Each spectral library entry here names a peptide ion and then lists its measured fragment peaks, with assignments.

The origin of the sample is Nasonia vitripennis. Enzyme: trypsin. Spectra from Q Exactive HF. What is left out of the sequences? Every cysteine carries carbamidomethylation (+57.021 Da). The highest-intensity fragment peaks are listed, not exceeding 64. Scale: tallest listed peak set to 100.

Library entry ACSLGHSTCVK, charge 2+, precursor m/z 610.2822
86.097 <23%> (imm. L/I)
89.071 <5%>
101.071 <7%>
110.072 <5%> (imm. H)
117.221 <4%>
129.102 <17%> (y1-H2O)
142.186 <4%>
147.113 <16%> (y1)
167.056 <7%>
204.080 <4%> (a2)
214.829 <10%>
215.049 <4%>
221.085 <6%>
228.098 <5%>
228.134 <5%>
232.075 <14%> (b2)
239.095 <24%>
285.010 <6%>
299.063 <24%>
301.096 <4%> (b3-H2O)
355.069 <100%>
373.081 <5%>
394.687 <5%> (y7++)
415.039 <6%>
418.996 <5%>
487.250 <4%>
494.745 <5%> (y9++)
552.779 <17%>
574.761 <8%> (y10++)
594.293 <5%> (y5)
601.285 <7%> (p-H2O++)
731.358 <5%> (y6)
761.404 <13%>
788.375 <24%> (y7)
862.456 <19%>
901.466 <4%> (y8)
988.483 <21%> (y9)
990.502 <14%>
1232.780 <4%>
Chance of being right: 0.99

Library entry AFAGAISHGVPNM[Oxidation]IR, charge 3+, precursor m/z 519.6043
110.071 <10%> (imm. H)
120.081 <100%> (imm. F)
129.065 <2%> (int(AG))
129.102 <29%>
130.086 <5%>
133.043 <3%>
136.075 <22%>
147.112 <10%>
149.044 <6%>
159.077 <2%>
167.055 <6%>
173.128 <4%> (int(IS-CO))
175.118 <11%> (y1)
185.164 <3%>
191.117 <89%> (a2)
200.103 <8%> (int(AGA))
201.123 <5%> (int(IS))
207.112 <8%>
219.112 <33%> (b2)
225.098 <4%> (int(SH))
228.134 <4%>
233.165 <4%>
234.145 <2%>
263.084 <2%>
280.110 <9%>
285.192 <6%>
290.150 <4%> (b3)
299.061 <28%>
323.671 <3%> (y5++)
359.026 <5%>
390.213 <2%>
415.036 <7%>
438.245 <5%> (y8-CH4SO++)
470.243 <11%> (y8++)
481.758 <4%> (y9-CH4SO++)
509.281 <4%>
513.762 <8%> (y9++)
523.264 <6%>
582.334 <23%> (y5-CH4SO)
594.297 <7%>
602.337 <10%> (y12-CH4SO++)
622.325 <4%>
634.332 <14%> (y12++)
636.357 <3%>
637.849 <18%> (y13-CH4SO++)
646.333 <35%> (y5)
659.374 <7%>
662.845 <8%>
669.848 <29%> (y13++)
675.366 <2%>
689.357 <9%>
693.361 <10%>
698.368 <4%>
731.391 <7%>
738.422 <16%> (y7-CH4SO)
745.391 <3%> (y6)
802.424 <28%> (y7)
810.405 <3%>
812.406 <2%> (b9)
875.490 <6%> (y8-CH4SO)
878.464 <2%>
939.487 <9%> (y8)
962.510 <10%> (y9-CH4SO)
1026.510 <8%> (y9)
Chance of being right: 0.99